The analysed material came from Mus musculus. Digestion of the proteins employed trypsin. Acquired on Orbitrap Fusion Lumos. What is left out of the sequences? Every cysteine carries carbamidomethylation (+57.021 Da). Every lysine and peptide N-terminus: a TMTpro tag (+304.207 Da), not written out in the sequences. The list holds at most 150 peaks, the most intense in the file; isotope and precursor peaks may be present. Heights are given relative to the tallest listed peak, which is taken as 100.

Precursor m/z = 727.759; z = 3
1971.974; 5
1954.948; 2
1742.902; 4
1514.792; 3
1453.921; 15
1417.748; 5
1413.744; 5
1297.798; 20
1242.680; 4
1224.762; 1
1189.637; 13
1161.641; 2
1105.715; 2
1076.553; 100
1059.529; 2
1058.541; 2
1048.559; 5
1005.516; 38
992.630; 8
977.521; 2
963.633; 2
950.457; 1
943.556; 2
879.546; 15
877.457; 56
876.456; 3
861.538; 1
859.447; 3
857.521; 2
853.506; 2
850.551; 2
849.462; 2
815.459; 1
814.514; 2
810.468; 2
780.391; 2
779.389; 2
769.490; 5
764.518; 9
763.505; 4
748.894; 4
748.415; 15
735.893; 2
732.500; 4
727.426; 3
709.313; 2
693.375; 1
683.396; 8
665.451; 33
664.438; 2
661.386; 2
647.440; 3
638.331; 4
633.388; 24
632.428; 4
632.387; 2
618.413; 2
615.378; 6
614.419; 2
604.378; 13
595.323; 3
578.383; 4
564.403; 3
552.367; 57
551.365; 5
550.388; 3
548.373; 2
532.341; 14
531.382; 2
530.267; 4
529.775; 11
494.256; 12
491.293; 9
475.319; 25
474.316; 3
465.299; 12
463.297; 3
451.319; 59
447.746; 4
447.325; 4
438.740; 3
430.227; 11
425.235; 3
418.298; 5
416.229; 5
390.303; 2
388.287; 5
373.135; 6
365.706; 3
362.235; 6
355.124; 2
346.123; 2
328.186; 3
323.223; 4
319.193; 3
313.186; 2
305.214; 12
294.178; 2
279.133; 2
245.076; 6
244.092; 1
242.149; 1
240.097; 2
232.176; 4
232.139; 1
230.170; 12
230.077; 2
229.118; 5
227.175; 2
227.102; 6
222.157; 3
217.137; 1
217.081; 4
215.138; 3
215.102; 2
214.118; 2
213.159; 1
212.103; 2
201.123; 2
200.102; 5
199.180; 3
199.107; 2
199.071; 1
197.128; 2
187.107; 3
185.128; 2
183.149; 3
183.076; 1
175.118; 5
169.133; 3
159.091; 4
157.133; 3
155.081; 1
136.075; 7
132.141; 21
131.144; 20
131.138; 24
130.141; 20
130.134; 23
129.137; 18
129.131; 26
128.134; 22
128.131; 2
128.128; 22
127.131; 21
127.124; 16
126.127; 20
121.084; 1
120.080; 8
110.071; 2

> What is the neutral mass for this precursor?
Evaluating 3 × (m/z − 1.00728) gives 2180.255 Da.

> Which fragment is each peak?
126.127,reporter
127.124,reporter
127.131,reporter
128.128,reporter
128.131,reporter
128.134,reporter
129.131,reporter
129.137,reporter
130.134,reporter
130.141,reporter
131.138,reporter
131.144,reporter
132.141,reporter
157.133,internal AI-CO
185.128,internal AI
187.107,internal DV-CO
197.128,internal LT-H2O
199.071,internal TN(deam)-H2O
199.180,internal II-CO
200.102,internal QA
201.123,internal ID-CO
213.159,internal VL
215.102,internal DV
215.138,internal LT
217.081,internal TN(deam)
227.175,internal II
229.118,internal ID
245.076,internal N(deam)E
305.214,intact tag
313.186,internal QAI
328.186,internal IDV
346.123,internal TN(deam)E
355.124,internal N(deam)EQ-H2O
362.235,b1
373.135,internal N(deam)EQ
447.325,a2
451.319,y1
475.319,b2
532.341,b3
552.367,y2
615.378,b4-H2O
633.388,b4
647.440,y3-H2O
665.451,y3
748.415,b5
764.518,y4
849.462,a6
859.447,b6-H2O
861.538,y5-H2O
877.457,b6
879.546,y5
977.521,a7
992.630,y6
1005.516,b7
1048.559,a8
1058.541,b8-H2O
1059.529,b8-NH3
1076.553,b8
1105.715,y7
1161.641,a9
1189.637,b9
1417.748,b11

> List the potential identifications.
GIGTN(deam)EQAIIDVLTK (prob. 0.99)